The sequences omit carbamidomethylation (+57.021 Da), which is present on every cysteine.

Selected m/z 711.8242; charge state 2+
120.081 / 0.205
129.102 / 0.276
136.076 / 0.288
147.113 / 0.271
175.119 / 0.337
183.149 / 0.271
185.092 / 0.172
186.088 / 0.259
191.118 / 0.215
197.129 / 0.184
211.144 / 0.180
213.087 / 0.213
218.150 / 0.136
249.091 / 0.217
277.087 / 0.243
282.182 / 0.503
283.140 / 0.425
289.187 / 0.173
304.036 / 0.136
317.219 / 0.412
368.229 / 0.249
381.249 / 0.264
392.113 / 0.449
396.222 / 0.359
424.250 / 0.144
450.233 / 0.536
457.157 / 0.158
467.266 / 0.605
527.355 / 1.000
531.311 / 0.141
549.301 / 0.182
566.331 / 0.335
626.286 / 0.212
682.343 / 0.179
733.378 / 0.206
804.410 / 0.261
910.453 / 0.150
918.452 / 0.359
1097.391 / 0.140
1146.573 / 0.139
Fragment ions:
y1: 147.113
y2: 218.150
y3: 289.187
y5: 531.311
y7: 733.378
y8: 804.410
y9: 918.452
y11: 1146.573
b2: 277.087
b3: 392.113
y1-18: 129.102
b2-64: 213.087
a2: 249.091
Assignment: M(+15.99)EDLNASDIEAAK (very high)
Chemical formula: C57H95N15O25S; Calculated mass: 1421.6344 Da; Error: -0.4 ppm; Bonds covered: 9 of 12; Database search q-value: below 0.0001; Stretches of unproven order: M1-E2, S7-D8, I9-E10

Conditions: The analysed material came from Helicobacter cinaedi CCUG 18818 = ATCC BAA-847. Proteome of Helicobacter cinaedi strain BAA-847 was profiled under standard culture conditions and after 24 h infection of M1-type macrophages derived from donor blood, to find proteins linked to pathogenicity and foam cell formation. Experimental condition: strain: ATCC BAA-847. Enzymatic digestion was performed using trypsin. Instrument used: Q Exactive HF.